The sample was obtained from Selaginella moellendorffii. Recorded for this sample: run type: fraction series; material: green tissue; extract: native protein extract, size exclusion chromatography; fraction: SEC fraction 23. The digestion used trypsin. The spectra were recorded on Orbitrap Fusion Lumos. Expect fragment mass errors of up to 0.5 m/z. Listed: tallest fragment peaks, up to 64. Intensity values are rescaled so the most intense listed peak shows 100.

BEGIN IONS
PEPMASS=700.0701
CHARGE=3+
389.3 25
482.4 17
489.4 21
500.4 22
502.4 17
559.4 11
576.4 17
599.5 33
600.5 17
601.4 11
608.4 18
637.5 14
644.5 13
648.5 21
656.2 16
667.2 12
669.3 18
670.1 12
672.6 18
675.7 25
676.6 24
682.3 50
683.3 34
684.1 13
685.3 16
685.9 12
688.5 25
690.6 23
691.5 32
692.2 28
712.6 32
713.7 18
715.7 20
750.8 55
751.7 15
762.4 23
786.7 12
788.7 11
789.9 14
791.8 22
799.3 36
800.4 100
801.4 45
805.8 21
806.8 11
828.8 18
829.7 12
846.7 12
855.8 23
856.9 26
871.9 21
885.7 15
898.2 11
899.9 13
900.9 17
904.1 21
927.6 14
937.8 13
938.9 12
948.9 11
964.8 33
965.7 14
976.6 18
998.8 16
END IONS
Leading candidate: AVESLVLPGASFVLNVLGQGK, confident
Elemental formula: C96H160N24O28
Calculated mass: 2097.1834 Da
Mass error: +2.4 ppm
Bond coverage: 11 of 20
Observed mass: 2097.188 Da
Peak annotations:
389.3	y4
482.4	b5-H2O
500.4	b5
502.4	y5
599.5	b6
600.5	b6 isotope
712.6	b7
713.7	b7 isotope
715.7	y7
750.8	y15^2
799.3	b16^2
800.4	y16^2
828.8	y8
829.7	y8 isotope
855.8	b17^2
856.9	y17^2
927.6	y9
964.8	y19^2
976.6	b20^2